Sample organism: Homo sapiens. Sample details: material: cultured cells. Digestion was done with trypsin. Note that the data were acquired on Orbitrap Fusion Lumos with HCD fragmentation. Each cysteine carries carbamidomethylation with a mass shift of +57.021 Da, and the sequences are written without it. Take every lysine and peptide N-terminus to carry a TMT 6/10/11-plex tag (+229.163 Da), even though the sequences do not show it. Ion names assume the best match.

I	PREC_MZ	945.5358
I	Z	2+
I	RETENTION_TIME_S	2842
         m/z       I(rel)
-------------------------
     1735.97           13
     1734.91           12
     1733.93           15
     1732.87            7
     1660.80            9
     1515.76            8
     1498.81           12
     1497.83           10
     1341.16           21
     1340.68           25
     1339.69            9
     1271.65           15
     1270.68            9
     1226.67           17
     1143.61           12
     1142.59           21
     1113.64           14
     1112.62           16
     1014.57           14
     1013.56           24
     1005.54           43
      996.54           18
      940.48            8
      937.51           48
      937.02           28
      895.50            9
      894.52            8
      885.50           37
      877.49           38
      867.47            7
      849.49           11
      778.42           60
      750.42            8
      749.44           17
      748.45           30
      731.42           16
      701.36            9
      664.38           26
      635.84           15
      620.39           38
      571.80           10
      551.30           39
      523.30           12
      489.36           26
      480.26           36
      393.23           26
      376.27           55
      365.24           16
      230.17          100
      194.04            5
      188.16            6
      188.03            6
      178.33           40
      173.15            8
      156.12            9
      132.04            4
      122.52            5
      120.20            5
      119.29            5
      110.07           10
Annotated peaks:
y1 +K	376.27
y2 +L	489.36
y3 +M	620.39
y4 +Q	748.45
y5 +H	885.50
y6 +Q	1013.56
y7 +V	1112.62
y8 +N	1226.67
y11 +SAL	1497.83
b1 +Y	393.23
b2 +S	480.26
b3 +A	551.30
b4 +L	664.38
b5 +N	778.42
b6 +V	877.49
b7 +Q	1005.54
b8 +H	1142.59
b8(2+)	571.80
b9 +Q	1270.68
b9(2+)	635.84
b10(2+) +M	701.36
y4-NH3	731.42
y6-NH3	996.54
a1	365.24
a3	523.30
p-NH3(2+)	937.02
immonium H	110.07
intact tag	230.17
Shortlist: {"YSALNVQHQMLK": "confident, 99%"}
Molecular formula: C79[13C]8H142N20[15N]2O22S
Calculated monoisotopic mass: 1889.0599 Da
Error: -1.5 ppm
Taxon: Homo sapiens
Residues whose order the peaks leave open: none